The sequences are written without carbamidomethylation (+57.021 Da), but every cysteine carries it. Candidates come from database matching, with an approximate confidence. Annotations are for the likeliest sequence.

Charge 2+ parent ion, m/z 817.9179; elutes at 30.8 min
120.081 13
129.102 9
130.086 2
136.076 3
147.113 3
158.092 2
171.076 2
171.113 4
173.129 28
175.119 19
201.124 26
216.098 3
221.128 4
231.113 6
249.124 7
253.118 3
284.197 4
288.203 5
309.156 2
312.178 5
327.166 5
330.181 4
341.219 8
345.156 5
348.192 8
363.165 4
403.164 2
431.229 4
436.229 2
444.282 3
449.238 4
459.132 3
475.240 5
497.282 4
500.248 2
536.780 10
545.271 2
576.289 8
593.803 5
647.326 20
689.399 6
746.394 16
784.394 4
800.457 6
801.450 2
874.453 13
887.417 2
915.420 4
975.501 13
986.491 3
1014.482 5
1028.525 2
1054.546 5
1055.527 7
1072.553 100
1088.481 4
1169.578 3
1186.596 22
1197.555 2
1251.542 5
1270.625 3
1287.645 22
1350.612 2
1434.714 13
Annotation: 120.081 [immonium F], 136.076 [immonium Y], 158.092 [y1-NH3], 171.113 [VA internal], 173.129 [a2], 175.119 [y1], 201.124 [b2], 216.098 [TN internal], 221.128 [FT-CO internal], 231.113 [FT-H2O internal], 249.124 [FT internal], 309.156 [PTQ-H2O internal], 312.178 [y2], 327.166 [PTQ internal], 330.181 [b3-H2O], 345.156 [FTN-H2O internal], 348.192 [b3], 363.165 [FTN internal], 431.229 [b4-H2O], 449.238 [b4], 475.240 [y3], 536.780 [y9++], 545.271 [b5-H2O], 576.289 [y4], 593.803 [y10++], 647.326 [y5], 746.394 [y6], 874.453 [y7], 975.501 [y8], 1054.546 [y9-H2O], 1055.527 [y9-NH3], 1072.553 [y9], 1169.578 [y10-NH3], 1186.596 [y10], 1270.625 [y11-NH3], 1287.645 [y11], 1434.714 [y12]
Ranking:
- TVFTNPTQVATYHR: 99%
Mods: none
Formula: C73H111N21O22
Calculated mass: 1633.8213 Da
Error: -0.0 ppm
Intensity explained: 81%
From protein: Runt-related transcription factor 3 (RUNX3, Q13761)
Position in protein: 155-168
Organism: Homo sapiens
Residues whose order the peaks leave open: T1-V2

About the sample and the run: The sample was prepared from Homo sapiens. Conditions of this sample: clinical group: histologically normal; time: adult; material: natural killer cells; extract: basic reversed-phase peptide fractionation; method: basic reversed-phase fractionation, LTQ Orbitrap Elite; fraction: 03. Note that fragmentation was by HCD.